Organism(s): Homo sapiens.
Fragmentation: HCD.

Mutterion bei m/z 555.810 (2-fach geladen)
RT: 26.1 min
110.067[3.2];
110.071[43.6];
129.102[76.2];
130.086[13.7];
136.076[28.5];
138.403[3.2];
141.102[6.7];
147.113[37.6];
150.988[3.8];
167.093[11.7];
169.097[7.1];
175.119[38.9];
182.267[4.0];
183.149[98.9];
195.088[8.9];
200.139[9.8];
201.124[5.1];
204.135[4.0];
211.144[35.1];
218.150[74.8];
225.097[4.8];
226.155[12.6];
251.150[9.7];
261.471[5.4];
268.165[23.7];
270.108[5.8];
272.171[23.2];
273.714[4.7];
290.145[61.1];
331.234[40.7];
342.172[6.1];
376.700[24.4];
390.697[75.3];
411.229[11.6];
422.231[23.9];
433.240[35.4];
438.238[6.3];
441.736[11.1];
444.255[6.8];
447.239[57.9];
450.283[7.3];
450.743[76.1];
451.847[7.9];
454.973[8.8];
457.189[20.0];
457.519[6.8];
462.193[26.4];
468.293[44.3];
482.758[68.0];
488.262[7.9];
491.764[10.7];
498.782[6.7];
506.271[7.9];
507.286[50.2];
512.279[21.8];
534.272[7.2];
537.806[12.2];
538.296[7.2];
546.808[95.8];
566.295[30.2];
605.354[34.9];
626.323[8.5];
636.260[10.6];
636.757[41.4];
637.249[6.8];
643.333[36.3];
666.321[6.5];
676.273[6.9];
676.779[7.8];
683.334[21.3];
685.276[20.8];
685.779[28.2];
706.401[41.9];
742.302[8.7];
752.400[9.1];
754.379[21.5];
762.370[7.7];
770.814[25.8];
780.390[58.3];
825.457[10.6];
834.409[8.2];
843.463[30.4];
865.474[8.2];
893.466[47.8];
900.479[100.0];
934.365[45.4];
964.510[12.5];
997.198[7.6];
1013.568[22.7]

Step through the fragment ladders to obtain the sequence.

Since the precursor at m/z 555.810 has charge 2+, its neutral mass is 1109.605 Da.

y ions in order from the C-terminus, measured from water plus a proton (19.018):
y1 147.113: +128.095 = K
y2 218.150: +71.037 = A
y3 331.234: +113.084 = L/I
y4 468.293: +137.059 = H
y5 605.354: +137.061 = H
y6 706.401: +101.047 = T
y7 843.463: +137.062 = H
y8 900.479: +57.016 = G
y9 1013.568: +113.089 = L/I
Spacing between the final y ion and MH+: 97.04 = P

From a start of one proton (1.007), the b ions read from the N-terminal end:
b2 211.144: +210.137 = perhaps L/I + P (order unknown)
b3 268.165: +57.021 = G
b5 506.271: +238.106 = perhaps H + T (order unknown)
b6 643.333: +137.062 = H
b7 780.390: +137.057 = H
b8 893.466: +113.076 = L/I
b9 964.510: +71.044 = A
What is left from the last b ion to MH+ less water: 128.09 = K

The peptide PLGHTHHLAK is the match, with a theoretical mass of 1109.609 Da. These steps cannot tell L from I.

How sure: 0.99
Fragment annotation:
900.479: y_8
183.149: a_2
546.808: precursor-H2O++
129.102: y_1-H2O
450.743: y_8++
390.697: b_7++
218.150: y_2
482.758: b_9++
780.390: b_7
447.239: b_8++
507.286: y_9++
893.466: b_8
468.293: y_4
110.071: Imm-H
706.401: y_6
331.234: y_3
147.113: y_1
643.333: b_6
211.144: b_2
605.354: y_5
843.463: y_7
422.231: y_7++
268.165: b_3
1013.568: y_9
130.086: y_1-NH3
964.510: b_9
167.093: internal-GH-CO
441.736: y_8-H2O++
825.457: y_7-H2O
200.139: y_2-H2O
251.150: internal-HL
752.400: a_7
195.088: internal-GH
865.474: a_8
506.271: b_5
488.262: b_5-H2O
762.370: b_7-H2O
450.283: y_4-H2O
438.238: b_8-H2O++
201.124: y_2-NH3